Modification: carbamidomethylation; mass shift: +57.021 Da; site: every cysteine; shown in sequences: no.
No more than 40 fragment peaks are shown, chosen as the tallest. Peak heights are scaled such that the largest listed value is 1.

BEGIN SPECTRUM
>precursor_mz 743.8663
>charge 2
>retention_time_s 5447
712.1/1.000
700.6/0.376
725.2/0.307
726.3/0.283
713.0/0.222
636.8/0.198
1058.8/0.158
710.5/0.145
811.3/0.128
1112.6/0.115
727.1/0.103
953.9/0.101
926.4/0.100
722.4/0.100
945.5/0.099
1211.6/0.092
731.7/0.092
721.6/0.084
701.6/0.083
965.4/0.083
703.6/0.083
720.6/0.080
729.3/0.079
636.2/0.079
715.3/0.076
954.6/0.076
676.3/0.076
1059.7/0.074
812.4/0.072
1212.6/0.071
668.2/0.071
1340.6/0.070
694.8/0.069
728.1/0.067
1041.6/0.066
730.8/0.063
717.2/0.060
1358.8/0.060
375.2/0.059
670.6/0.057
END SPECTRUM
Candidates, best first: {"KAVM[Oxidation]DDFAAFVEK": 0.90}
Modified residues: oxidation on M4
Monoisotopic mass: 1485.7174 Da
Precursor mass error: +0.5 ppm
Explained intensity: 17%
Bond coverage: 7 of 12
From protein: Albumin (ALB, P02768)
Termini: one end was not made by the enzyme
Residues whose order the peaks leave open: A2-M4, F7-A9, E12-K13
Peak identities: 375.2 y3, 676.3 b6, 811.3 y7, 812.4 y7 13C, 926.4 y8, 965.4 b9, 1041.6 y9, 1112.6 b10, 1211.6 b11, 1212.6 b11 13C, 1358.8 y12

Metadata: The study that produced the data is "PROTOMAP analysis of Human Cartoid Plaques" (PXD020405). Sample organism: Homo sapiens. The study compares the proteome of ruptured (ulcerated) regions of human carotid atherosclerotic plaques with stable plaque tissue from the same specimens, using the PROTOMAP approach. Recorded for this sample: material: carotid atherosclerotic plaque tissue; clinical group: carotid atherosclerosis; method: SDS-PAGE in-gel tryptic digest, label-free LC-MS/MS; fraction: gel band 8. Proteins were cut into peptides with trypsin. Fragmentation was carried out by CID. Fragment m/z values are accurate only to about 0.5.